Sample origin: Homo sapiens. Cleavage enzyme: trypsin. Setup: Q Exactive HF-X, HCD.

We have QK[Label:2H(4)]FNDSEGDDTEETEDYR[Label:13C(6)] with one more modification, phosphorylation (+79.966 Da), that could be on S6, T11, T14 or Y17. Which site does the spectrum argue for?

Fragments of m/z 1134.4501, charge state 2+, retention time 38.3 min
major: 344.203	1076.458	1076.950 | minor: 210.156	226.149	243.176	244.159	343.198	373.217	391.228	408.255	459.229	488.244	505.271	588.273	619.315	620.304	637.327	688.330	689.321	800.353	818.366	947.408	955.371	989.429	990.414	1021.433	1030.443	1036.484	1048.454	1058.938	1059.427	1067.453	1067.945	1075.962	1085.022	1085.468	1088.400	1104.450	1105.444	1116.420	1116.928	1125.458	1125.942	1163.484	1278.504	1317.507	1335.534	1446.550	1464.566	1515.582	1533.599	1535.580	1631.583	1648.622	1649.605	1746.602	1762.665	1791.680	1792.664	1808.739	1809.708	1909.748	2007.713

The modification resides on S6; written in full, QK[Label:2H(4)]FNDS[Phospho]EGDDTEETEDYR[Label:13C(6)]. A modification at S6 accounts for y8+ at 1048.454, y9+ at 1163.484 and y11+ at 1335.534, whereas one at T11 does not. The assignment to S6 agrees with y8+ at 1048.454, y9+ at 1163.484 and y11+ at 1335.534, while the assignment to T14 does not. Ion evidence (y2+ at 344.203, y8+ at 1048.454 and y11+ at 1335.534) fits S6, not Y17.

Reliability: 0.99
Annotated peaks: 344.203 -> y2+, 459.229 -> y3+, 588.273 -> y4+, 689.321 -> y5+, 818.366 -> y6+, 947.408 -> y7+, 1048.454 -> y8+, 1163.484 -> y9+, 1278.504 -> y10+, 1335.534 -> y11+, 1464.566 -> y12+, 1631.583 -> y13+, 1746.602 -> y14+, 2007.713 -> y16+, 408.255 -> b3+, 637.327 -> b5+, 800.353 -> y6-H2O+, 1030.443 -> y8-H2O+, 1533.599 -> y13-H3PO4+, 1648.622 -> y14-H3PO4+, 1762.665 -> y15-H3PO4+, 1909.748 -> y16-H3PO4+, 955.371 -> y16-H3PO4++, 1021.433 -> y17-H3PO4++, 243.176 -> b2-H2O+, 244.159 -> b2-NH3+, 391.228 -> b3-NH3+, 505.271 -> b4-NH3+, 619.315 -> b5-H2O+, 620.304 -> b5-NH3+, 1088.400 -> b9-NH3+, 1085.468 -> prec-H3PO4++, 1125.942 -> prec-NH3++